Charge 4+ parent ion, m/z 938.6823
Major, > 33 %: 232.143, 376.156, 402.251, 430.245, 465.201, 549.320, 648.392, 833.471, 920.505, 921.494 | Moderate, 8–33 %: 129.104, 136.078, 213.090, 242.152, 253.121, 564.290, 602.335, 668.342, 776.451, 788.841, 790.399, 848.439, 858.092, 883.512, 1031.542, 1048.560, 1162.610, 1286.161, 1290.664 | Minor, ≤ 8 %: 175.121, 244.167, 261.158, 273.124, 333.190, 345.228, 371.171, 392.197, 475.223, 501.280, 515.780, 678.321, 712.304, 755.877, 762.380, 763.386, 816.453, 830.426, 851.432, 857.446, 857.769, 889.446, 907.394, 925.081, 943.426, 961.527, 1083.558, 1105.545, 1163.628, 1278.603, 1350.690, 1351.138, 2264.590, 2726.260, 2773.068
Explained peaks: 175.12 = y(1), 232.14 = y(2), 345.23 = y(3), 402.25 = y(4), 549.32 = y(5), 648.39 = y(6), 776.45 = y(7), 833.47 = y(8), 920.51 = y(9), 1048.56 = y(10), 1162.61 = y(11), 1290.66 = y(13), 816.45 = y(8)-NH3, 1031.54 = y(10)-NH3, 515.78 = y(10)-H2O++, 242.15 = int. LQ, 273.12 = int. QSG, 371.17 = int. QGAN, 136.08 = imm Y
Hits:
  DTKLGTDKC(+57.02)DNSSMSLQMGYTQGANQSGQVFGLGR	probable, 90%
Modified residues: carbamidomethylation on C9; Chemical formula: C153H247N47O57S3; Bonds covered: 12 of 34; Organism: Homo sapiens; Observed mass: 3750.700 Da

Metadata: This sample is of Homo sapiens origin. Frag. method: HCD.